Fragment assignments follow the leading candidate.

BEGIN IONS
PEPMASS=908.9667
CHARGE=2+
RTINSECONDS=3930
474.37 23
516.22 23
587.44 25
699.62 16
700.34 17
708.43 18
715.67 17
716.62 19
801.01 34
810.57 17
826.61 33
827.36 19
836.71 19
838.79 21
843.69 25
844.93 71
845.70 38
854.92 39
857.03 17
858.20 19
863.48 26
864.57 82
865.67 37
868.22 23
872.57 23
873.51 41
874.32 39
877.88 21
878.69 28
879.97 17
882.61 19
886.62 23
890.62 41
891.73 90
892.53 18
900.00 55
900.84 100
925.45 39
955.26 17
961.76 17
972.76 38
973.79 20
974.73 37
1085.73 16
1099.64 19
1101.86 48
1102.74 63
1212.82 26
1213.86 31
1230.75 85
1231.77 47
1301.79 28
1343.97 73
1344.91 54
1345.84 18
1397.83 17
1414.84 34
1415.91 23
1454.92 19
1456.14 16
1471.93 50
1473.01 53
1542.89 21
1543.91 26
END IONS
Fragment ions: 1230.75 -> y10 or b9 | 1343.97 -> y11 | 1102.74 -> b8 | 900.00 -> p-H2O++ | 1344.91 -> y11 13C | 1473.01 -> y12 13C | 1471.93 -> y12 | 1101.86 -> y9 | 972.76 -> y8 | 974.73 -> b7 | 1414.84 -> b11 | 1301.79 -> b10 | 1212.82 -> b9-H2O or y10-H2O | 587.44 -> b4 or y5 | 843.69 -> y7 | 474.37 -> b3 | 1415.91 -> b11 13C | 1542.89 -> b12 | 973.79 -> y8 13C | 1454.92 -> y12-NH3 | 716.62 -> b5 | 1397.83 -> b11-NH3 | 715.67 -> y6 | 1085.73 -> b8-NH3 | 699.62 -> b5-NH3
Assignment: [Carbamidomethyl]-C[Carbamidomethyl]KQLEEEQQALQKK 70%

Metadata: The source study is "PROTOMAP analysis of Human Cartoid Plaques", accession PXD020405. This sample is of Homo sapiens origin. The sample: material: carotid atherosclerotic plaque tissue; clinical group: carotid atherosclerosis; method: SDS-PAGE in-gel tryptic digest, label-free LC-MS/MS; fraction: gel band 14. The peptides come from proteins digested with trypsin. Which fragmentation method? CID. Fragment tolerance: 0.5 m/z.